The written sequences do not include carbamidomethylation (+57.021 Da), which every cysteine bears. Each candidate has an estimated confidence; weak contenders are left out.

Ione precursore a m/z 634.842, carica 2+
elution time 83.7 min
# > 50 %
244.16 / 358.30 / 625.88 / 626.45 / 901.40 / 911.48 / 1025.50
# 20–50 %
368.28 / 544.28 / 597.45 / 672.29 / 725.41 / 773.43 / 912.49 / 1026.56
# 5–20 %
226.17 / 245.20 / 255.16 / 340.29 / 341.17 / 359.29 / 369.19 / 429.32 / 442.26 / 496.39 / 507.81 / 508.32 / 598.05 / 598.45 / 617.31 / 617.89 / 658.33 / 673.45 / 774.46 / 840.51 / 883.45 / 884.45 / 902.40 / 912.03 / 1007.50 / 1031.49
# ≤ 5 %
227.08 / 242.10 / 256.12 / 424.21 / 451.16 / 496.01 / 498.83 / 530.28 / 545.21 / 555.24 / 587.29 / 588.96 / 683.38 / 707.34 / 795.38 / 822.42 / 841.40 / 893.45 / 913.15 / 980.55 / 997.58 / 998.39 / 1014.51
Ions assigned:
ion	m/z
y2	244.16
y3	358.30
y4	429.32
y5	544.28
y6	672.29
y7	773.43
y8	901.40
y9	1014.51
y9^2	507.81
b2	255.16
b3	368.28
b4	496.39
b5	597.45
b6	725.41
b7	840.51
b8	911.48
b9	1025.50
y2-18	226.17
y8-17	884.45
y8-18^2	442.26
b6-18	707.34
b7-18	822.42
b8-18	893.45
b9-18	1007.50
a3	340.29
parent-18^2	625.88
y3 M+1	359.29
b3 M+1	369.19
y5 M+1	545.21
y6 M+1	673.45
y7 M+1	774.46
b7 M+1	841.40
y8 M+1	902.40
b9 M+1	1026.56
Interpretation: [Formyl]-LLIQTQDANPK
Confidence: 90%
Mods: formylation on the N-terminus
Elemental formula: C55H93N15O19
Theoretical neutral mass: 1267.6772 Da
Bond coverage: 8 of 10
Neutral mass: 1267.669 Da

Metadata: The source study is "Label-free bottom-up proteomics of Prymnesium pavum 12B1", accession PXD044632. The origin of the sample is Prymnesium parvum. Conditions of this sample: strain: 12B1; material: lyophilized cell pellet; extract: tryptic peptides (urea/SDS lysate). Cleavage enzyme: trypsin. For these measurements the instrument was Orbitrap Fusion and fragmentation was done by CID. Expect fragment mass errors of up to 0.5 m/z.